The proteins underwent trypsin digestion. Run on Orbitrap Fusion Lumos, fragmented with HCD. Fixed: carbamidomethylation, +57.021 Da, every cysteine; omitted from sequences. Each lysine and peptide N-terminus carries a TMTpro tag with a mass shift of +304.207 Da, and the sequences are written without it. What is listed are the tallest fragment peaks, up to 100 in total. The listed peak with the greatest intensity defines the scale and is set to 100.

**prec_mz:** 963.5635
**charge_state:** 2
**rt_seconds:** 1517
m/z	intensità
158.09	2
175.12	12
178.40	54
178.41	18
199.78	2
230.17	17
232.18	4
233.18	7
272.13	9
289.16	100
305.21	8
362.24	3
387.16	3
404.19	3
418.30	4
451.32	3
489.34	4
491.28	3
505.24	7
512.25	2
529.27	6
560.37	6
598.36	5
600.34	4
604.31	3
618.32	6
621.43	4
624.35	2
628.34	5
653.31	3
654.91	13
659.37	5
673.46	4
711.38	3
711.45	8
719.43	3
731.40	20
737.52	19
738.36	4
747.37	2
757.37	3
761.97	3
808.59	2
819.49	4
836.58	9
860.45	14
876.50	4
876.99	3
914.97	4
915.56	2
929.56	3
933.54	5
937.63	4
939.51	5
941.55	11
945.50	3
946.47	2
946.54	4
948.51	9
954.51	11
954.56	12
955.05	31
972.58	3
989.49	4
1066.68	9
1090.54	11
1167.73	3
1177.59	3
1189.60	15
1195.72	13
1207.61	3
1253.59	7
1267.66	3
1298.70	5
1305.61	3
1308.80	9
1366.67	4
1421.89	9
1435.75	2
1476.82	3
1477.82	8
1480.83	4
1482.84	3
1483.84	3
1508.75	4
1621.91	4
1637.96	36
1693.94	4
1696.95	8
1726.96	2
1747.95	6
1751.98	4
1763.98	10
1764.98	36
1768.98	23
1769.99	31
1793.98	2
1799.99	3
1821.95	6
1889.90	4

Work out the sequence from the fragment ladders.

A neutral mass of 1925.112 Da follows from the precursor at m/z 963.5635 with charge 2+.

y ladder, starting at 19.018 for water plus a proton, read from the C-terminus:
y1 175.12: +156.10 = R
y2 289.16: +114.04 = N
y3 404.19: +115.03 = D
y4 505.24: +101.05 = T
y5 618.32: +113.08 = L/I
y6 731.40: +113.08 = L/I
y7 860.45: +129.05 = E
y8 989.49: +129.04 = E
y9 1090.54: +101.05 = T
y10 1189.60: +99.06 = V
What remains between the final y ion and the whole peptide (MH+)? 736.52 = K(+304.21) with the terminal +304.21

Reading from the N-terminal end, the b series starts at a proton (1.007):
b1 737.52: +736.51 = K(+304.21) with the terminal +304.21
b2 836.58: +99.06 = V
b3 937.63: +101.05 = T
b4 1066.68: +129.05 = E
b5 1195.72: +129.04 = E
b6 1308.80: +113.08 = L/I
b7 1421.89: +113.09 = L/I
b9 1637.96: +216.07 = perhaps D + T, or E + S (order unknown)
The gap from the last b ion to the whole peptide (MH+, less water) is 270.15, which corresponds to perhaps N + R (order unknown)

Matched peptide: KVTEELLTDNR. Calculated mass: 1925.108 Da. These steps cannot tell L from I.

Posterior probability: 99%
Annotated peaks: y1 = 175.12, y2 = 289.16, y3 = 404.19, y4 = 505.24, y5 = 618.32, y6 = 731.40, y7 = 860.45, y8 = 989.49, y9 = 1090.54, y10 = 1189.60, b1 = 737.52, b2 = 836.58, b3 = 937.63, b4 = 1066.68, b5 = 1195.72, b5²⁺ = 598.36, b6 = 1308.80, b6²⁺ = 654.91, b7 = 1421.89, b7²⁺ = 711.45, b8²⁺ = 761.97, b9 = 1637.96, b9²⁺ = 819.49, b10²⁺ = 876.50, y1-NH3 = 158.09, y2-NH3 = 272.13, y3-NH3 = 387.16, a2 = 808.59, a5 = 1167.73, precursor-H2O²⁺ = 954.56, precursor-NH3²⁺ = 955.05, whole tag = 305.21